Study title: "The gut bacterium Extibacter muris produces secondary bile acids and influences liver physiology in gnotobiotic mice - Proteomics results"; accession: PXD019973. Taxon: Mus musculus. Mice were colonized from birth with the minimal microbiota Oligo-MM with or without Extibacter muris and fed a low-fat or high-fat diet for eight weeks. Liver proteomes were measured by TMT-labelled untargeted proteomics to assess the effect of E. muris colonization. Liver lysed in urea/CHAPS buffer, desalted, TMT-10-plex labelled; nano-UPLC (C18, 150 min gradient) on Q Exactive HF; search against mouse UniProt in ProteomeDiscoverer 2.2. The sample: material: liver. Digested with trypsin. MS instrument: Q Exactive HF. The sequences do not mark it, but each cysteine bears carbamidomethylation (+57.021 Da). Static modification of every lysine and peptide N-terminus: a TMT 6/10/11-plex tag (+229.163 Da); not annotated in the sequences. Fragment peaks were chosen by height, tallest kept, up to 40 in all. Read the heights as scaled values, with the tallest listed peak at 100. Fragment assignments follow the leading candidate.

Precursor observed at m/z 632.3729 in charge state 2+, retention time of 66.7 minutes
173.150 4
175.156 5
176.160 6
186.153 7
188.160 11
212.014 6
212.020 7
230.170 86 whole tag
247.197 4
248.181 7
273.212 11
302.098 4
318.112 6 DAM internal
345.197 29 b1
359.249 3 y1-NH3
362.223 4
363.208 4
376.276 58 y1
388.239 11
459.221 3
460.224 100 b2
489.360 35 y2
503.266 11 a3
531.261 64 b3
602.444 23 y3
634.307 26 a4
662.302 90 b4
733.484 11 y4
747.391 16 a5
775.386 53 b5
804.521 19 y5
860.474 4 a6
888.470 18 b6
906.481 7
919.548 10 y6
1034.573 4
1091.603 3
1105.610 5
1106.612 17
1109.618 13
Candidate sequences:
  DDAMLLK, very high, 99%
PTMs: only the fixed ones; Formula: C50[13C]8H100N10[15N]2O16S; Error: +0.2 ppm; Order not shown by the fragments: none